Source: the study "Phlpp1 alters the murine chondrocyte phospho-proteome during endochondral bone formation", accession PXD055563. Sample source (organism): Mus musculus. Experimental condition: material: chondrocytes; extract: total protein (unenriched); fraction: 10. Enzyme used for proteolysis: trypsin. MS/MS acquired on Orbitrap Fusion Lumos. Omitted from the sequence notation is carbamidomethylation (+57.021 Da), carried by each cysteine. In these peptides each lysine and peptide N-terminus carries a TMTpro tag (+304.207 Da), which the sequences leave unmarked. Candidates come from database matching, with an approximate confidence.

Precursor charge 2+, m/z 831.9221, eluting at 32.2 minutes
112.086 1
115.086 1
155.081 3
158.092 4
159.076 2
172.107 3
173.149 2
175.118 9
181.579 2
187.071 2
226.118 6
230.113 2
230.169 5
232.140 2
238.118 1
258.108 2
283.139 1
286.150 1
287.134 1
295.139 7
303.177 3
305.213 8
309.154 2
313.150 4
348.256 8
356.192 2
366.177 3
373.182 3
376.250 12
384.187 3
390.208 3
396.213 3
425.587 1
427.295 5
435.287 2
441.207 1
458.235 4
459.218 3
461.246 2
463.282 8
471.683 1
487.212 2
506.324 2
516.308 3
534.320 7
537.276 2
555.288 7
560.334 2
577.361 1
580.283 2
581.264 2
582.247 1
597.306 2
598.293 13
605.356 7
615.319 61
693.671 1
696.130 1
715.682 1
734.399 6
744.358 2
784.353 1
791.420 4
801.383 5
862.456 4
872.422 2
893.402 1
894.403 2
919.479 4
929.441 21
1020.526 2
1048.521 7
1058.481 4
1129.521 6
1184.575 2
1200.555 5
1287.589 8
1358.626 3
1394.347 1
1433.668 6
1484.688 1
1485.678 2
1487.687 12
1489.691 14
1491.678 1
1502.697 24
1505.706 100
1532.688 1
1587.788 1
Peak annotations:
y1 +R 175.118
y2 +G 232.140
y3 +A 303.177
y4 +S 390.208
y5 +A 461.246
y7 +PG 615.319
y8 +E 744.358
y9 +G 801.383
y10 +A 872.422
y11 +G 929.441
y12 +E 1058.481
y13 +A 1129.521
y14 +A 1200.555
y15 +S 1287.589
b1 +A 376.250
b2 +S 463.282
b3 +A 534.320
b4 +A 605.356
b5 +E 734.399
b6 +G 791.420
b7 +A 862.456
b8 +G 919.479
b9 +E 1048.521
y1-NH3 158.092
y3-NH3 286.150
y4-NH3 373.182
y7-H2O 597.306
y7-NH3 598.293
y9-NH3 784.353
b3-H2O 516.308
b11-H2O 1184.575
a1 348.256
a2 435.287
a3 506.324
a4 577.361
a9 1020.526
internal-PG 155.081
internal-SA 159.076
internal-EG 187.071
internal-PGA 226.118
internal-SAA 230.113
internal-AEG 258.108
internal-GASA 287.134
internal-PGAS 313.150
internal-PGASA 384.187
internal-PGASAG 441.207
imm(R-NH3) 112.086
tag ion 305.213
What it could be:
- ASAAEGAGEPGASAGR: very high
Molecular formula: C61[13C]7H112N20[15N]2O26; Monoisotopic mass: 1661.8294 Da; Error: +0.2 ppm; Matched intensity: 53%; Bond coverage: 14 of 15; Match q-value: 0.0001; Organism: Mus musculus